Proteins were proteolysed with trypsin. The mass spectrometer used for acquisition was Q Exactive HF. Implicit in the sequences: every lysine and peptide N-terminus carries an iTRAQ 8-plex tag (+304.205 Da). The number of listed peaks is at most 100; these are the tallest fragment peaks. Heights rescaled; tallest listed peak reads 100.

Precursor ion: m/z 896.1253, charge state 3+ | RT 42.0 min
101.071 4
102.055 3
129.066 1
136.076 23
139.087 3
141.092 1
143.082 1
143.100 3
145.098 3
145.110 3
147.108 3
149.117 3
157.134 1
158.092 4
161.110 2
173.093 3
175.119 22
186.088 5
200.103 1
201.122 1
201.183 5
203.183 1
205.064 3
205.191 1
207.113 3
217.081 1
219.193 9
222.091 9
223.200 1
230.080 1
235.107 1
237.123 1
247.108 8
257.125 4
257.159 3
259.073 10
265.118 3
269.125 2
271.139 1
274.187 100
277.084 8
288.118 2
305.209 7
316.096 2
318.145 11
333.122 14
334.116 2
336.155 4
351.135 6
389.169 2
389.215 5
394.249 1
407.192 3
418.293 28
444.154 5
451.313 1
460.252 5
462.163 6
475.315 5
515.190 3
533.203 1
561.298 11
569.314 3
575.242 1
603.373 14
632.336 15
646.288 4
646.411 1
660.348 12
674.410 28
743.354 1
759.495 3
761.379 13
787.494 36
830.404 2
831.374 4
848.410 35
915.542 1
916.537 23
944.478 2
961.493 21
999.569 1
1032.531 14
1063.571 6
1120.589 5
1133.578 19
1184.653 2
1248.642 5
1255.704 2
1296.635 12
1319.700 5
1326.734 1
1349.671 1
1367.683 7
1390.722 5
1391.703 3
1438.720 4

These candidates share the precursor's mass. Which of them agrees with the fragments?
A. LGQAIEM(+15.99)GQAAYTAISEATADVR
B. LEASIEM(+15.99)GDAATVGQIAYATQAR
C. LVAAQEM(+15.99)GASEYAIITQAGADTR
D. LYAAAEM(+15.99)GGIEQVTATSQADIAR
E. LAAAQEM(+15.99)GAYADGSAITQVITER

Answer: A
Matches (b and y ions) = 25 for A, 2 for B, 6 for C, 2 for D and 2 for E.

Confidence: secure
Peaks accounted for: 274.19 -> y2; 787.49 -> b5; 848.41 -> y8; 418.29 -> b1; 674.41 -> b4; 916.54 -> b6; 136.08 -> imm Y; 175.12 -> y1; 961.49 -> y9; 1133.58 -> y11; 632.34 -> y6; 603.37 -> b3; 1032.53 -> y10; 333.12 -> int(M(+15.99)GQ); 761.38 -> y7; 1296.64 -> y12; 318.15 -> int(AYT-H2O); 561.30 -> y5; 259.07 -> int(EM(+15.99)-H2O); 277.08 -> int(EM(+15.99)); 247.11 -> int(YT-H2O); 1367.68 -> y13; 1063.57 -> b7; 462.16 -> int(EM(+15.99)GQ); 460.25 -> y4; 389.22 -> y3; 186.09 -> int(GQ); 1248.64 -> b9; 475.32 -> b2; 1319.70 -> b10; 1390.72 -> b11; 1120.59 -> b8; 101.07 -> imm Q; 158.09 -> y1-NH3; 831.37 -> y8-NH3; 1438.72 -> y14; 257.13 -> int(GQA); 336.16 -> int(AYT); 173.09 -> int(TA); 265.12 -> int(YT); 205.06 -> int(M(+15.99)G); 257.16 -> y2-NH3; 407.19 -> int(AAYT); 207.11 -> int(AY-CO); 145.10 -> int(TA-CO); 102.06 -> imm E; 830.40 -> y8-H2O; 288.12 -> int(SEA); 1184.65 -> b9-CH4SO; 944.48 -> y9-NH3; 201.12 -> int(IS); 235.11 -> int(AY); 200.10 -> int(QA); 1326.73 -> b11-CH4SO; 743.35 -> y7-H2O; 143.08 -> int(AA); 237.12 -> int(YT-CO); 271.14 -> int(QAA); 1349.67 -> y13-H2O; 217.08 -> int(SE); 999.57 -> b7-CH4SO